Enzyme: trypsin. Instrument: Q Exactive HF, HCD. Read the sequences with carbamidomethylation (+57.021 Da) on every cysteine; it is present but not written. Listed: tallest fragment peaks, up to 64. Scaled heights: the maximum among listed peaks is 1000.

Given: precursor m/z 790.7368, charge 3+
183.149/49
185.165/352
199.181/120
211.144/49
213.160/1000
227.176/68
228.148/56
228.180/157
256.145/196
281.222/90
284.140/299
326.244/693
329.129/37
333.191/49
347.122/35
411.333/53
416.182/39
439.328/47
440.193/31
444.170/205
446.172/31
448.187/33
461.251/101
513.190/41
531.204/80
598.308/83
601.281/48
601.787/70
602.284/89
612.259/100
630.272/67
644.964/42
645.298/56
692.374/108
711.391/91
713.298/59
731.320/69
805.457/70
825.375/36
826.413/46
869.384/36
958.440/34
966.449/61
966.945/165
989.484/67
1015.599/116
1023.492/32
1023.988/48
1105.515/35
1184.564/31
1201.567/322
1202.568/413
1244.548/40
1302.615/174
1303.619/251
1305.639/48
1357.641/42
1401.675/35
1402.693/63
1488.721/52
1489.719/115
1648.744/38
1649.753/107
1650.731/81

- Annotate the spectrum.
  183.149 (int. IP-28); 185.165 (a2); 199.181 (int. LL-28); 211.144 (int. IP); 213.160 (b2); 227.176 (int. LL); 256.145 (int. PW-28); 284.140 (int. PW); 326.244 (b3); 333.191 (y2); 411.333 (a4); 439.328 (b4); 444.170 (int. PWC); 448.187 (int. CSVT); 461.251 (y4); 531.204 (int. PWCS); 598.308 (y5); 601.281 (y10(2+)); 601.787 (y10(2+) isotope); 602.284 (y10(2+) 2nd isotope); 630.272 (int. PWCSV); 711.391 (y6); 731.320 (int. PWCSVT); 826.413 (y7); 966.449 (y16(2+)); 989.484 (y8); 1201.567 (y10); 1202.568 (y10 isotope); 1302.615 (y11); 1303.619 (y11 isotope); 1401.675 (y12); 1488.721 (y13); 1648.744 (y14)

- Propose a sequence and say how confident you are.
  1) VLLIPWCSVTPDYDLHGAWK - 99%

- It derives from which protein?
  Fibronectin type-II domain-containing protein (LOC100070087, A0A3Q2HNU3), residues 109 to 128.